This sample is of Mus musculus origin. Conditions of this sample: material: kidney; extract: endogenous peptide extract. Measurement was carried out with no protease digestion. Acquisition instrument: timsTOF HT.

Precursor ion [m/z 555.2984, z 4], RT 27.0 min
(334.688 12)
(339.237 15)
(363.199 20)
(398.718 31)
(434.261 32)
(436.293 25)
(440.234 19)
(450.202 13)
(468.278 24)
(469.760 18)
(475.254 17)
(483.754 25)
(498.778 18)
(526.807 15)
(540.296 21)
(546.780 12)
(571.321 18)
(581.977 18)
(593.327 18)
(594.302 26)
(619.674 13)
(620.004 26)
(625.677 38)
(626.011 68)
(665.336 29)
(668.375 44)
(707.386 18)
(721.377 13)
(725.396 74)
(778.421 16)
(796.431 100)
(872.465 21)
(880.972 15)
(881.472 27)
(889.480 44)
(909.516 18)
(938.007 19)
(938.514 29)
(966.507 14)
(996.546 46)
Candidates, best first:
1) AQGSPPLKEWQSLAGPHSSKL: 90%
Mods: none
Formula: C99H156N28O30
Theoretical neutral mass: 2217.1542 Da
Error: +4.6 ppm
Matched intensity: 72%
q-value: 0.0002
Protein match: Peroxisomal bifunctional enzyme (Ehhadh, Q9DBM2)
Residues: 698-718
Order not shown by the fragments: A1-S4, P6-Q11, S18-L21
Fragment ions:
- y(6) 2+, 334.69
- int. PLK, 339.24
- y(7) 2+, 363.20
- y(8) 2+, 398.72
- y(4), 434.26
- int. PPLK, 436.29
- int. PLKE, 468.28
- y(10) 2+, 498.78
- y(5), 571.32
- y(16) 3+, 593.33
- y(17) 3+, 625.68
- y(17) 3+ isotope, 626.01
- y(6), 668.38
- y(7)-H2O, 707.39
- y(7), 725.40
- y(8)-H2O, 778.42
- y(8), 796.43
- y(16)-NH3 2+, 880.97
- y(16)-NH3 2+ isotope, 881.47
- y(16) 2+, 889.48
- y(9), 909.52
- y(17) 2+, 938.01
- y(17) 2+ isotope, 938.51
- y(10), 996.55